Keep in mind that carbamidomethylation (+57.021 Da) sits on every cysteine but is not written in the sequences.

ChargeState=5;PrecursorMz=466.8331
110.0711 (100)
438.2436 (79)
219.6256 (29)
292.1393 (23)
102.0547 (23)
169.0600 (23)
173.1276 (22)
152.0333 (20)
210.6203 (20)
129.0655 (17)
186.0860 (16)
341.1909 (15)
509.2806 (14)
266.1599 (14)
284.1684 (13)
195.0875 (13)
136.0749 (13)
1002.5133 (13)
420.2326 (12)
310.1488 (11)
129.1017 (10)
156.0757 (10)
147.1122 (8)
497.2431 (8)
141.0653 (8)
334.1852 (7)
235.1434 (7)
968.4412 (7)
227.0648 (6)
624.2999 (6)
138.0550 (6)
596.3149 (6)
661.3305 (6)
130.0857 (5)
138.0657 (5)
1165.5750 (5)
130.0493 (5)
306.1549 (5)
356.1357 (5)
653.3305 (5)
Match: GQAM[Oxidation]HITVPVHYVGAEDAPGHK
Confidence: fairly high
Mods: oxidation on M4; Formula: C102H156N30O31S; Theoretical neutral mass: 2329.1273 Da; Mass error: +0.8 ppm; Bond coverage: 7 of 21; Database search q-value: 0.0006; Order not fixed by the main ion series: G1-Q2, A3-E16
Peak labels:
  147.1122 y1
  284.1684 y2
  341.1909 y3
  438.2436 y4
  219.6256 y4++
  509.2806 y5
  624.2999 y6
  186.0860 b2
  129.1017 y1-H2O
  130.0857 y1-NH3
  266.1599 y2-H2O
  420.2326 y4-H2O
  169.0600 b2-NH3
  129.0655 internal GA
  195.0875 internal GH
  292.1393 internal PGH
  334.1852 internal PVH
  356.1357 internal AM[Oxidation]H
  596.3149 internal PVHYV
  102.0547 E immonium
  110.0711 H immonium
  136.0749 Y immonium

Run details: The digesting enzyme was trypsin. Source instrument: Q Exactive. Multiply charged fragments may be listed at their singly charged m/z, since the data were charge-deconvoluted.